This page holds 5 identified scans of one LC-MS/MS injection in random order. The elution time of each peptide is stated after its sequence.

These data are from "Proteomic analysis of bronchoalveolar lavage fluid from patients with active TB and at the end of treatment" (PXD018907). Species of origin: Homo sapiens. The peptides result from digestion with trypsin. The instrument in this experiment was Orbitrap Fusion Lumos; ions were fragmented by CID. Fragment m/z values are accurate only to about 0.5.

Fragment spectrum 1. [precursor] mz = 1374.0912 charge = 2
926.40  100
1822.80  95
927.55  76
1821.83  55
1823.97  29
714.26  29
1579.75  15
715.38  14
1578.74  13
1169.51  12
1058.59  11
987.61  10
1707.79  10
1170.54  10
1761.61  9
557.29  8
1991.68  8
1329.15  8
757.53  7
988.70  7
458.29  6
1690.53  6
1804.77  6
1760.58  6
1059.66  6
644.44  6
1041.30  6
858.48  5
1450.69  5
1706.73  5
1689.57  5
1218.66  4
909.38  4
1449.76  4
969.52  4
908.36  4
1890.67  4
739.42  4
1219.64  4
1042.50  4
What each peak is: 458.29 [b2]; 557.29 [b3]; 644.44 [b4]; 714.26 [y5]; 715.38 [y5 isotope]; 739.42 [b5-18]; 757.53 [b5]; 858.48 [b6]; 908.36 [y7-18]; 909.38 [y7-17]; 926.40 [y7]; 969.52 [b7-18]; 987.61 [b7]; 988.70 [b7 isotope]; 1041.30 [y8]; 1058.59 [b8]; 1059.66 [b8 isotope]; 1169.51 [y10]; 1170.54 [y10 isotope]; 1218.66 [b9]; 1219.64 [b9 isotope]; 1449.76 [b11]; 1578.74 [b12]; 1579.75 [b12 isotope]; 1689.57 [y14]; 1706.73 [b14]; 1760.58 [y15]; 1804.77 [b15-17]; 1821.83 [b15]
Shortlist:
* [TMT6plex]-EVVSLTEAC[Carbamidomethyl]C[Carbamidomethyl]AEGADPDC[Carbamidomethyl]YDTR, probability 99%
RT: 73.3 min

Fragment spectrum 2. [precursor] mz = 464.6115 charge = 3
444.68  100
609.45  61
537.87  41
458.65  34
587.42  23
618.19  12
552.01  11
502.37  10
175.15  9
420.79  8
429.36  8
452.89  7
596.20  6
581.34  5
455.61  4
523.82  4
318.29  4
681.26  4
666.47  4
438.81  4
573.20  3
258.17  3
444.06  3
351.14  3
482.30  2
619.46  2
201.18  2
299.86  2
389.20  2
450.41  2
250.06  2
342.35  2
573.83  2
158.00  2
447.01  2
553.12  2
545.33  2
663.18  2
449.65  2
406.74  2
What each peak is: 175.15 [y1]; 299.86 [b3(2+)]; 389.20 [y3]; 420.79 [b5(2+)]; 458.65 [precursor-18(3+)]; 482.30 [b2-17]; 502.37 [b6(2+)]; 552.01 [b7(2+)]; 581.34 [b3-17]; 609.45 [b8(2+)]; 681.26 [y5]
Shortlist:
* [TMT6plex]-RIVIEYVDR, probability 99%
RT: 57.2 min

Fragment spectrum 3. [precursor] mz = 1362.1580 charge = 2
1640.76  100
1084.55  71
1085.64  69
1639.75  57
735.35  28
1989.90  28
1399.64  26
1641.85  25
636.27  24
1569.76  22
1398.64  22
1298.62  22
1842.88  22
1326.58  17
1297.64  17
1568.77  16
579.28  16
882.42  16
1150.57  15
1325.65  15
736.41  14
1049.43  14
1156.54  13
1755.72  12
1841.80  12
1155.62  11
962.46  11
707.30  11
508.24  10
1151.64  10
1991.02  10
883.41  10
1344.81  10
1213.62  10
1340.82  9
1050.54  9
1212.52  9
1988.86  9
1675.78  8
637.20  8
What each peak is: 508.24 [b2]; 579.28 [b3]; 636.27 [b4]; 637.20 [b4 isotope]; 707.30 [a5]; 735.35 [b5]; 736.41 [b5 isotope]; 882.42 [b6]; 883.41 [b6 isotope]; 962.46 [y9]; 1049.43 [y10]; 1050.54 [y10 isotope]; 1084.55 [b8]; 1150.57 [y11]; 1151.64 [y11 isotope]; 1155.62 [b9]; 1212.52 [b10]; 1297.64 [y12]; 1325.65 [b11]; 1398.64 [y13]; 1568.77 [y15]; 1639.75 [y16]; 1841.80 [y18]; 1988.86 [y19]
Shortlist:
* [TMT6plex]-DYAGVFSDAGLTFTSSSGQQTAQR, probability 99%
RT: 88.3 min

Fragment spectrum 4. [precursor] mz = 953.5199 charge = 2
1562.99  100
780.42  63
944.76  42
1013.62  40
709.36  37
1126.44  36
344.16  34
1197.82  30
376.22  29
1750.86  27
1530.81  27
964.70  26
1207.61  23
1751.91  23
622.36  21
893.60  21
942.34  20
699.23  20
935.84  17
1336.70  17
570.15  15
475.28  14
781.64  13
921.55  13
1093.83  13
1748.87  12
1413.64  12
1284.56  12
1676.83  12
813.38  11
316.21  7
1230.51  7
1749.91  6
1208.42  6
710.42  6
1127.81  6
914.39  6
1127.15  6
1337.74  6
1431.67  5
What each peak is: 316.21 [a1]; 344.16 [b1]; 376.22 [y1]; 475.28 [y2]; 570.15 [b3]; 622.36 [y3]; 699.23 [b4]; 709.36 [y4]; 710.42 [y4 isotope]; 780.42 [y5]; 813.38 [b5]; 893.60 [y6]; 914.39 [a6]; 942.34 [b6]; 944.76 [precursor-18(2+)]; 964.70 [y7]; 1013.62 [b7]; 1093.83 [y8]; 1126.44 [b8]; 1197.82 [b9]; 1207.61 [y9]; 1208.42 [y9 isotope]; 1284.56 [b10]; 1336.70 [y10]; 1337.74 [y10 isotope]; 1413.64 [b11-18]; 1431.67 [b11]; 1530.81 [b12]; 1562.99 [y12]
Shortlist:
* [TMT6plex]-NPEENEAIASFVK[TMT6plex], probability 99%
RT: 76.8 min

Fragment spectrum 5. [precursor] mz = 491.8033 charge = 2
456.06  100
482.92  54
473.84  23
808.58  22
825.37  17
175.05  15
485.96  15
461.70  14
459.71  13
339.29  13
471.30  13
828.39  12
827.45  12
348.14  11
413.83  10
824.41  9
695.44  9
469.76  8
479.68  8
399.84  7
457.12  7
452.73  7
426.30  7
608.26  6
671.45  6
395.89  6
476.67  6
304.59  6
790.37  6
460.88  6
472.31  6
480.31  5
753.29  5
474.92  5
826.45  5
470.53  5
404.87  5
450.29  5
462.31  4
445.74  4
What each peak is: 175.05 [y1]; 348.14 [b5(2+)]; 471.30 [b3]; 472.31 [b3 isotope]; 482.92 [precursor-18(2+)]; 608.26 [b4]; 695.44 [b5]; 790.37 [b6-18]; 808.58 [b6]
Shortlist:
* [TMT6plex]-GLAHSIR, probability 90%
RT: 29.6 min